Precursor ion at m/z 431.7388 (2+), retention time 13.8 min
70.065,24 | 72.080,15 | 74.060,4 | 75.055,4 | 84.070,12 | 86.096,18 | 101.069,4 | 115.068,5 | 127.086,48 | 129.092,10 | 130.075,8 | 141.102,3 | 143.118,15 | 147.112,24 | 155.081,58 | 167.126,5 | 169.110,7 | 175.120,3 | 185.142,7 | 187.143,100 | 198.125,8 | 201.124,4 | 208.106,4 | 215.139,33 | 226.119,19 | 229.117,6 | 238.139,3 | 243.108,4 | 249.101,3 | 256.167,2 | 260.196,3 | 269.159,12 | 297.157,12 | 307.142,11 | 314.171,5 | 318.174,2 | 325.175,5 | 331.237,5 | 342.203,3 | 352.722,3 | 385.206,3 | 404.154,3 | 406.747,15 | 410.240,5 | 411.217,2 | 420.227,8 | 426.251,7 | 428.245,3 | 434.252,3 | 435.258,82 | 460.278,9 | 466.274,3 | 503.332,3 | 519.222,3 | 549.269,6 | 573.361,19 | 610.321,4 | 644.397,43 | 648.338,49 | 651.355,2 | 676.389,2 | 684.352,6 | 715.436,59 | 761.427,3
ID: TIVELC[+57.0215]K 99%
Chemical formula: C37H67N9O12S
Theoretical neutral mass: 861.4630 Da
Precursor mass error: +0.1 ppm
Bonds covered: 6 of 6
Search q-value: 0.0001
Source protein: Dihydroxy-acid dehydratase (ilvD, A0A7L9GK24)
Protein positions: 236-242
Taxon: Pseudomonas taiwanensis
Observed mass: 861.463 Da
Fragment ions: 147.112 -> y1, 307.142 -> y2, 420.227 -> y3, 549.269 -> y4, 648.338 -> y5, 761.427 -> y6, 215.139 -> b2, 74.060 -> a1, 187.143 -> a2, 342.203 -> internal-IVE, 72.080 -> Imm-V, 86.096 -> Imm-L/I

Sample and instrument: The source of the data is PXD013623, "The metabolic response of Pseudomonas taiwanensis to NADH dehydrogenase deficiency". The sample analysed here came from Pseudomonas taiwanensis. Sample conditions: strain: VLB120; material: cells. Protein digestion was performed with trypsin. Instrument for these spectra: 6550 iFunnel Q-TOF LC/MS.